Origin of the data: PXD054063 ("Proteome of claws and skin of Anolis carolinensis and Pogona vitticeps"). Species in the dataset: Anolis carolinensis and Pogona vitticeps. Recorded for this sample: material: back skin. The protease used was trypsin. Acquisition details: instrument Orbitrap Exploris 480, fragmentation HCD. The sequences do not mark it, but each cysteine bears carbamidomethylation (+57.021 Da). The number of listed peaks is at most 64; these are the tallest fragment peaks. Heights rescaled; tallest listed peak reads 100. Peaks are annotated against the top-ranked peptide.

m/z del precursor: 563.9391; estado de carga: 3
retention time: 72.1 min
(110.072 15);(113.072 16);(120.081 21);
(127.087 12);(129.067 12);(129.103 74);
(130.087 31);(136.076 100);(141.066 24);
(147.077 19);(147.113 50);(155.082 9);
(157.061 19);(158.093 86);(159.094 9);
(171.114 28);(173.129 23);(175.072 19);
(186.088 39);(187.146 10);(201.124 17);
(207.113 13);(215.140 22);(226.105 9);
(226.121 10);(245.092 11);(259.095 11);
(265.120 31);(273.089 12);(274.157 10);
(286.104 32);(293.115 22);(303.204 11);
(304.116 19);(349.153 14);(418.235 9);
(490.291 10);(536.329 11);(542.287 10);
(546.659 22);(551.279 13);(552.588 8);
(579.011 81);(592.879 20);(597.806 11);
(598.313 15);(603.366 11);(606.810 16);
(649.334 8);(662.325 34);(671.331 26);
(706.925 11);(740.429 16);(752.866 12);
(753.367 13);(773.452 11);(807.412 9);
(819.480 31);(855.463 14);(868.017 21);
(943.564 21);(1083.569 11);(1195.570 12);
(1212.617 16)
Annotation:
147.113	y1 +K
490.291	y4 +ETL
603.366	y5 +L
740.429	y6 +H
855.463	y7 +D
1083.569	y9 +S(fo)L
542.287	y9(2+)
1212.617	y10 +E
606.810	y10(2+)
671.331	y11(2+) +E
752.866	y12(2+) +Y
186.088	b2 +NA
349.153	b3 +Y
129.103	y1-H2O
130.087	y1-NH3
1195.570	y10-NH3
597.806	y10-H2O(2+)
662.325	y11-H2O(2+)
158.093	a2
110.072	imm(H)
136.076	imm(Y)
598.313	y10-H2O(2+) isotope
753.367	y12(2+) isotope
Plausible peptides:
* NAYEES(fo)LDHLETLK (high, 90%)
Mods: formylation on S6
Intensity explained: 47%
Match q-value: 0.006
Precursor neutral mass: 1688.795 Da